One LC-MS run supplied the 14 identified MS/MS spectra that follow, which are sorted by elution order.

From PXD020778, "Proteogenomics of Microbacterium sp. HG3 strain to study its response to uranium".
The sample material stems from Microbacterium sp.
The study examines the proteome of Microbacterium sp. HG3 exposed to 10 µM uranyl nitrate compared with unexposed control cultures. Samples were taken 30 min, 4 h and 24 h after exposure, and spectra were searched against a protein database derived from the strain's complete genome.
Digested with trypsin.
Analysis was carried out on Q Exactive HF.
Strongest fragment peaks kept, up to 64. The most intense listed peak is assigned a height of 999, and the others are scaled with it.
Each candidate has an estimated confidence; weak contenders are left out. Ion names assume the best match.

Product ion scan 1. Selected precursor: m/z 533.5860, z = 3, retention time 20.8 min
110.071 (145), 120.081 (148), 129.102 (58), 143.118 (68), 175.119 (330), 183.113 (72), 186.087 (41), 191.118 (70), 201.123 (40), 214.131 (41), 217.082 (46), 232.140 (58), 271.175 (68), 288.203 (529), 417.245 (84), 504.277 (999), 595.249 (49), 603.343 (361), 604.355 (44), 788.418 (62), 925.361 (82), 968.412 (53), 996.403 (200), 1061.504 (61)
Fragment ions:
504.277: y(4)
288.203: y(2)
603.343: y(5)
175.119: y(1)
996.403: b(11)
110.071: imm H
417.245: y(3)
925.361: b(10)
271.175: y(2)-NH3
788.418: y(8)
1061.504: y(11)
968.412: a(11)
595.249: b(6)
217.082: internal SE
186.087: internal GGA
201.123: a(2)
Top candidate: LDDGHGSEGGAVSELR
Conf.: very strong
Not ruled out: none in contention

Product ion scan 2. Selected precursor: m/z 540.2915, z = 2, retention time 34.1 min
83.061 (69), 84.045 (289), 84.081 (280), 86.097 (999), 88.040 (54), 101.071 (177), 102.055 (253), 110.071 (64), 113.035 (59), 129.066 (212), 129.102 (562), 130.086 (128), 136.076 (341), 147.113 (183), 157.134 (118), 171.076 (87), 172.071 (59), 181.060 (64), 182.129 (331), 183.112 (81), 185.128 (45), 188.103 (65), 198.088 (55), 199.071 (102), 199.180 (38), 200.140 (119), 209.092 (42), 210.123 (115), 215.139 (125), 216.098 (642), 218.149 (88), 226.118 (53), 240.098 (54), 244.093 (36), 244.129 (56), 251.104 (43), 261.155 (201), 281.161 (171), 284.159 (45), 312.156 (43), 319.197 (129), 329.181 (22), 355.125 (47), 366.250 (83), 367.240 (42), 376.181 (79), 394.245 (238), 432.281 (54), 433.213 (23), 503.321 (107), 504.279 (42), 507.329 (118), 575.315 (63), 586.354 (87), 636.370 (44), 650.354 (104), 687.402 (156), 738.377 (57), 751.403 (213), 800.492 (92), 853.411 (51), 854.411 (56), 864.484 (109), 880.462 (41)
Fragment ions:
86.097: imm L/I
216.098: b(2)
129.102: y(1)-H2O
84.081: imm K-NH3
751.403: y(7)
147.113: y(1)
687.402: y(7)-CH4SO
319.197: y(3)
130.086: y(1)-NH3
200.140: y(2)-H2O
864.484: y(8)
503.321: y(5)
650.354: y(6)
199.071: b(2)-NH3
800.492: y(8)-CH4SO
218.149: y(2)
586.354: y(6)-CH4SO
188.103: a(2)
198.088: b(2)-H2O
432.281: y(4)
312.156: b(3)-NH3
433.213: internal LTM(ox)A
329.181: b(3)
Top candidate: TNLTM(ox)ALTAK
Conf.: very strong
Not ruled out: none in contention

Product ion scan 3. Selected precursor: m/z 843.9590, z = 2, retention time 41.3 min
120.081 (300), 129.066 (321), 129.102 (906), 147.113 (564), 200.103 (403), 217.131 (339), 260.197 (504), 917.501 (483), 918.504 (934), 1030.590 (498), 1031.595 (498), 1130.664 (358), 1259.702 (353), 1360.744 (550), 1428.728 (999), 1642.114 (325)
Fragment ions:
129.102: y(1)-H2O
147.113: y(1)
260.197: y(2)
1031.595: y(9) isotope
1030.590: y(9)
917.501: y(8)
200.103: b(3)
129.066: b(2)
Top candidate: AGAQTEVLSIRDGEIK
Conf.: strong
Not ruled out: none in contention

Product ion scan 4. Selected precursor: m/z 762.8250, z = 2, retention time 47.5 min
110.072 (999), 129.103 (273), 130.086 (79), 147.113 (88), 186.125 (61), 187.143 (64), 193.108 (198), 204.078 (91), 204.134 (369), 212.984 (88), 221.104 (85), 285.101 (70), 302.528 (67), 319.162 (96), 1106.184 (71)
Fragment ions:
110.072: imm H
204.134: y(2)
129.103: y(1)-H2O
319.162: y(3)
147.113: y(1)
221.104: b(2)-CH4SO
130.086: y(1)-NH3
285.101: b(2)
186.125: y(2)-H2O
Top candidate: HM(ox)GTDWTFDVDGK
Conf.: strong
Not ruled out: none in contention

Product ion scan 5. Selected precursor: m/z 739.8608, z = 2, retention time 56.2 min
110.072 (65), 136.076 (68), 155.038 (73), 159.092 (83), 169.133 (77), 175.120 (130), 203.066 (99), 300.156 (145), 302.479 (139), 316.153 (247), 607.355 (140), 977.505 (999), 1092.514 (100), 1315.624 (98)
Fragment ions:
977.505: y(9)
316.153: b(3)
300.156: internal DLA
607.355: y(5)
175.120: y(1)
1092.514: y(10)
203.066: b(2)
136.076: imm Y
Top candidate: SDLADPGTDGYVLR
Conf.: strong
Not ruled out: none in contention

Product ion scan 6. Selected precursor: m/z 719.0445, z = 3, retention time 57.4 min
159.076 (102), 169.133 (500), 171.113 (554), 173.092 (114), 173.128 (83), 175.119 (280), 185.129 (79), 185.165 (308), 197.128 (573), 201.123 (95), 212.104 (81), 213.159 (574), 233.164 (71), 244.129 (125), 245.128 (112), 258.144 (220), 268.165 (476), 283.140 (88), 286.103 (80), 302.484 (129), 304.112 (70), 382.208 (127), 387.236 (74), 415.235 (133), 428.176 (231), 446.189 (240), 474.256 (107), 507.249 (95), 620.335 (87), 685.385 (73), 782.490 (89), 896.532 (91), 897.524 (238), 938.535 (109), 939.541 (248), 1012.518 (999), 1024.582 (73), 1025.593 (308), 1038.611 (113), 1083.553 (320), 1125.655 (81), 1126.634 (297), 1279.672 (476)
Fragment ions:
1012.518: y(10)
171.113: b(2)
1279.672: y(13)
268.165: internal PVA
1083.553: y(11)
175.119: y(1)
258.144: b(3)
415.235: internal FPVA
244.129: internal TAA
507.249: y(5)
620.335: y(6)
286.103: internal SDT-H2O
304.112: internal SDT
Top candidate: VASDTAAIFPVAPGTHIGTSSR
Conf.: strong
Not ruled out: none in contention

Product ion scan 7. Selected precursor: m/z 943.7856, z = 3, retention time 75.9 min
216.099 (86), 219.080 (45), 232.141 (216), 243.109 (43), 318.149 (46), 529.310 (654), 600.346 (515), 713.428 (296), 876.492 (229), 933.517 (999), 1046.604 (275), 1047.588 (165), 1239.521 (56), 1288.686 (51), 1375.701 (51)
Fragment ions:
933.517: y(9)
529.310: y(5)
600.346: y(6)
713.428: y(7)
1046.604: y(10)
876.492: y(8)
232.141: y(2)
216.099: internal NT
1239.521: b(12)
1288.686: y(13)
318.149: internal VM(ox)A
219.080: internal M(ox)A
243.109: internal GGQ
Top candidate: AAYDDADTVM(ox)AVNTSGGQIGYLAPTVGR
Conf.: strong
Not ruled out: none in contention

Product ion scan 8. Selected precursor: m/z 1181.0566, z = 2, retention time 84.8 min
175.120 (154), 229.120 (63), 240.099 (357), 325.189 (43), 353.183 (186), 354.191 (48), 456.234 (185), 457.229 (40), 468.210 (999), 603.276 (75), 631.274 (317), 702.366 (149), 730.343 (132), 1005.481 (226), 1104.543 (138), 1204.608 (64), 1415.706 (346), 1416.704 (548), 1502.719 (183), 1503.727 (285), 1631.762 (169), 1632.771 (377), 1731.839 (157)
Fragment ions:
468.210: b(4)
1416.704: y(13) isotope
240.099: b(2)
1415.706: y(13)
631.274: b(5)
1503.727: y(14) isotope
1005.481: y(9)
353.183: b(3)
456.234: y(4)
1502.719: y(14)
1631.762: y(15)
175.120: y(1)
702.366: y(6)
1104.543: y(10)
730.343: b(6)
603.276: a(5)
229.120: internal ID
325.189: a(3)
Top candidate: (pyro)-QQIDYVESPDVVSTDFVGSHR
Conf.: very strong
Not ruled out: none in contention

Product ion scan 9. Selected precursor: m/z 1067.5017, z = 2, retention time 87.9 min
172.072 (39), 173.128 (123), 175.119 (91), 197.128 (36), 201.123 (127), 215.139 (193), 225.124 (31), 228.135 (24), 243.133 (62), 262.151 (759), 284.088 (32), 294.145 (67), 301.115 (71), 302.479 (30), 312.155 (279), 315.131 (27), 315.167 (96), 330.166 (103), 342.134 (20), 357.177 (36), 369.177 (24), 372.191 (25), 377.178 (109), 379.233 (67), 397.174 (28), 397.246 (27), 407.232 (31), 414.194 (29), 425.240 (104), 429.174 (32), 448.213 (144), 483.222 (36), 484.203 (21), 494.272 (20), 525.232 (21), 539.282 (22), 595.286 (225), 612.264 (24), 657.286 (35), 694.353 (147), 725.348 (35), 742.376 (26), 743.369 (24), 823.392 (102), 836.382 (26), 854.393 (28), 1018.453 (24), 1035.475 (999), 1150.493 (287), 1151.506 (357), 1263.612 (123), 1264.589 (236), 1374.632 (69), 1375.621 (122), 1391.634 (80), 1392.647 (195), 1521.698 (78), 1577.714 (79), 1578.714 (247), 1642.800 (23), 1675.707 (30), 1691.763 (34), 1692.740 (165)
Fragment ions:
1035.475: y(9)
262.151: y(2)
1151.506: y(10) isotope
1150.493: y(10)
312.155: b(3)-H2O
595.286: y(5)
215.139: a(2)
694.353: y(6)
448.213: y(4)
201.123: internal IS
173.128: internal IS-CO
377.178: y(3)
425.240: b(4)-H2O
330.166: b(3)
823.392: y(7)
315.167: internal SLN
175.119: y(1)
1391.634: y(12)
1577.714: y(14)
1521.698: b(14)-H2O
301.115: internal NGE
1374.632: y(12)-NH3
243.133: b(2)
172.072: internal NG
357.177: internal QLD
725.348: b(7)-H2O
1691.763: y(15)
429.174: internal NGEQ
225.124: b(2)-H2O
854.393: b(8)-NH3
315.131: internal GEQ
372.191: internal SLNG
1018.453: y(9)-NH3
228.135: internal LN
743.369: b(7)
539.282: b(5)-H2O
Top candidate: EISLNGEQLDPDEVFADSR
Conf.: very strong
Not ruled out: none in contention

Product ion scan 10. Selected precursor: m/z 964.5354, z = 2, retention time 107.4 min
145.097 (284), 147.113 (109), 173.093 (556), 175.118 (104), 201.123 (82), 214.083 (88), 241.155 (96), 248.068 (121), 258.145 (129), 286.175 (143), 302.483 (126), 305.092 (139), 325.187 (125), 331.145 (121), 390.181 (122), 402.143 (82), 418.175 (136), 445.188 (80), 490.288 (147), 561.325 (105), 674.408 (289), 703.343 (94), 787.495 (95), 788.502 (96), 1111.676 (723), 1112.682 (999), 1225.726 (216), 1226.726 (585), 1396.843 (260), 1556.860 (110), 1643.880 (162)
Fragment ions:
1112.682: y(10) isotope
1111.676: y(10)
173.093: b(2)
674.408: y(6)
145.097: a(2)
1225.726: y(11)
490.288: y(4)
286.175: b(3)
305.092: internal SC(cam)G
418.175: internal ISC(cam)G
258.145: y(2)-H2O
325.187: internal INP
331.145: internal C(cam)GI
147.113: y(1)
561.325: y(5)
788.502: y(7) isotope
787.495: y(7)
703.343: b(7)
201.123: internal IS
445.188: internal C(cam)GIN
Top candidate: TAISC(cam)GINPQVILATLEK
Conf.: strong
Not ruled out: none in contention

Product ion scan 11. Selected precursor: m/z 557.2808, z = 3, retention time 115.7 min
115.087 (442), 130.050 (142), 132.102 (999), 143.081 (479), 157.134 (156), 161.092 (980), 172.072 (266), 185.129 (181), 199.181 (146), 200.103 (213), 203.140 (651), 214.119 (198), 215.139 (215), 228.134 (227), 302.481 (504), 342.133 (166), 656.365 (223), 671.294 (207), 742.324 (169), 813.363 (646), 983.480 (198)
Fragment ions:
161.092: y(2)
813.363: b(8)
143.081: y(2)-H2O
671.294: b(6)
742.324: b(7)
Top candidate: TPEDLDAAVALLNGEAA
Conf.: strong
Not ruled out: none in contention

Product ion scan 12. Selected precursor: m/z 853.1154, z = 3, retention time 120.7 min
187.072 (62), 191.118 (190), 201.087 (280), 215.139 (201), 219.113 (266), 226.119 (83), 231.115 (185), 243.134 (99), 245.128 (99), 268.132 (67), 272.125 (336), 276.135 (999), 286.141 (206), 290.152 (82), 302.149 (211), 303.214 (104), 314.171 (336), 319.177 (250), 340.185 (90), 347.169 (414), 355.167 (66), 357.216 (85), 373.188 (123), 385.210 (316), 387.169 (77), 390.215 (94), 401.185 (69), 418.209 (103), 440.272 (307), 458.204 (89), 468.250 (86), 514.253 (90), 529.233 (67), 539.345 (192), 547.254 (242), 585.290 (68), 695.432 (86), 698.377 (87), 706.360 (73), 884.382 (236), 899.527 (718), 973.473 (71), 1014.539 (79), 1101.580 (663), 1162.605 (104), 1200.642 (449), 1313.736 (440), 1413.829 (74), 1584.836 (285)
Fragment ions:
276.135: b(3)
899.527: y(8)
1101.580: y(10)
1200.642: y(11)
1313.736: y(12)
347.169: b(4)
314.171: internal AEL
272.125: internal AAE
385.210: internal AAEL
440.272: y(3)
1584.836: y(15)
201.087: internal AE
219.113: internal AF
319.177: a(4)
547.254: b(6)
286.141: internal LGD
215.139: internal EL-CO
539.345: y(4)
191.118: internal AF-CO
303.214: y(2)
418.209: b(5)
243.134: internal EL
390.215: a(5)
698.377: y(13)-NH3^2
695.432: y(6)
290.152: internal AFA
1014.539: y(9)
529.233: b(6)-H2O
Top candidate: GAFAAELAELGDVLVSDGFGVVHRK
Conf.: very strong
Not ruled out: none in contention

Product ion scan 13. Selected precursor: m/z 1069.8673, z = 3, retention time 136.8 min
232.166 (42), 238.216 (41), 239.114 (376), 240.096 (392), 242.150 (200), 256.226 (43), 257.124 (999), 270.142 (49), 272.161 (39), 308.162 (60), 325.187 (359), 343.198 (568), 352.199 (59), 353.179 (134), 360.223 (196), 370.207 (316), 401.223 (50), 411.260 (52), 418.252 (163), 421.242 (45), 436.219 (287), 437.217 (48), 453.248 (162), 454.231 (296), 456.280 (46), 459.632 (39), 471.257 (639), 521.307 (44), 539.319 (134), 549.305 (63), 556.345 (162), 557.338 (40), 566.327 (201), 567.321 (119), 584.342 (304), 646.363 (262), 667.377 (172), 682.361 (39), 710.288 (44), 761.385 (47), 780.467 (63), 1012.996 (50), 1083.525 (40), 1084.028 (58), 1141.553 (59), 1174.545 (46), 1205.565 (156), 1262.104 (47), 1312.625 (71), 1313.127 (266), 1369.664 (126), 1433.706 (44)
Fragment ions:
257.124: internal QQ
471.257: b(4)
343.198: b(3)
325.187: b(3)-H2O
370.207: internal LQQ
584.342: b(5)
454.231: b(4)-NH3
646.363: y(5)
566.327: b(5)-H2O
242.150: internal LQ
667.377: b(6)-H2O
418.252: y(3)
453.248: b(4)-H2O
556.345: a(5)
1205.565: y(22)^2
567.321: b(5)-NH3
1312.625: y(24)^2
780.467: b(7)-H2O
1084.028: y(20)^2 isotope
401.223: y(3)-NH3
761.385: y(6)
1262.104: y(23)^2
1174.545: y(10)-NH3
456.280: internal QITI
1083.525: y(20)^2
Top candidate: TLQQITIEDAAAADEIFSVLMGEDVESRR
Conf.: strong
Not ruled out: none in contention

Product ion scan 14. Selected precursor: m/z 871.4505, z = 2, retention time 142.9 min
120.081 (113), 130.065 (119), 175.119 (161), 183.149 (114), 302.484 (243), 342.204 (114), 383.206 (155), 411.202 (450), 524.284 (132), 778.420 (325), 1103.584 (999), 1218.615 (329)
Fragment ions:
1103.584: y(10)
411.202: b(3)
1218.615: y(11)
778.420: y(7)
175.119: y(1)
383.206: a(3)
524.284: b(4)
342.204: internal IID
120.081: imm F
Top candidate: (pyro)-QWIIDPIDGTANFLR
Conf.: strong
Not ruled out: none in contention